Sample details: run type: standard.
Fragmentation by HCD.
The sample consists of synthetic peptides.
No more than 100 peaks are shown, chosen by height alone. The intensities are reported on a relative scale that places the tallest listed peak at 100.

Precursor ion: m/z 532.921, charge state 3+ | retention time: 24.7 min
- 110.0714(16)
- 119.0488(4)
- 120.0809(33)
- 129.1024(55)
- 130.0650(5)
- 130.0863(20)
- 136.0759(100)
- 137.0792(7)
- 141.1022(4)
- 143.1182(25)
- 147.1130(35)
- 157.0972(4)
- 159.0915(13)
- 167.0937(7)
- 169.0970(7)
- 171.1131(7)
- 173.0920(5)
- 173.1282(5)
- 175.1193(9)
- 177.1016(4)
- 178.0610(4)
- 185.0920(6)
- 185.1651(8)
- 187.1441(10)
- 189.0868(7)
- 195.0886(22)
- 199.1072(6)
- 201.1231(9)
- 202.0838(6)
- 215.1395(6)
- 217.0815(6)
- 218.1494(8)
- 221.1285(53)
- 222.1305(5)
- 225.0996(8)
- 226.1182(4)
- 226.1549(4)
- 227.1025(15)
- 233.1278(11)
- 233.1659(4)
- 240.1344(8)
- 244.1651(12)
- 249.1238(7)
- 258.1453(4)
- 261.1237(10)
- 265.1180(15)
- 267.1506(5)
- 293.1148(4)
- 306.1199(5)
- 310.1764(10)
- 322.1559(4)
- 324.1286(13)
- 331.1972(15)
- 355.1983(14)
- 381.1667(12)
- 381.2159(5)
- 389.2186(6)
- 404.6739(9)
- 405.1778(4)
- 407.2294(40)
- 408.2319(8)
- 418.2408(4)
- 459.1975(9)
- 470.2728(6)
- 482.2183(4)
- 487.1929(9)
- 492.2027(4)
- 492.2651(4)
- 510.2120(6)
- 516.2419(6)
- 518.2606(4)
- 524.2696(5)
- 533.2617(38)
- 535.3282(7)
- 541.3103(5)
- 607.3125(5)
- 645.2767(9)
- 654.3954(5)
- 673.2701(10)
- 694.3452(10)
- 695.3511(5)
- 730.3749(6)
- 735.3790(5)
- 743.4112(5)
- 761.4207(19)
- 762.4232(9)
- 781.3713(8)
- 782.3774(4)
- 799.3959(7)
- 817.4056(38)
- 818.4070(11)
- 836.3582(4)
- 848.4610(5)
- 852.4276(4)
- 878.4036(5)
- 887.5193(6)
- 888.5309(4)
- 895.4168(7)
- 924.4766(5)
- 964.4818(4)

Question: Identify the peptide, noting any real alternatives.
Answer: YEGHWYPEKPYK (high, 99%)

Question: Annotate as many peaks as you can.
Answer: 147.1130 y1, 310.1764 y2, 407.2294 y3, 535.3282 y4, 761.4207 y6, 381.2159 y6++, 924.4766 y7, 293.1148 b2, 487.1929 b4, 673.2701 b5, 129.1024 y1-H2O, 130.0863 y1-NH3, 389.2186 y3-H2O, 743.4112 y6-H2O, 265.1180 a2, 459.1975 a4, 645.2767 a5, 306.1199 EGH-H2O internal, 324.1286 EGH internal, 355.1983 PEK internal, 381.1667 GHW internal, 510.2120 EGHW internal, 518.2606 YPEK internal, 110.0714 imm H, 136.0759 imm Y, 159.0915 imm W, 137.0792 imm Y isotope, 408.2319 y3 isotope, 762.4232 y6 isotope

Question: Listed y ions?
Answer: y1, y2, y3, y4, y6 and y7.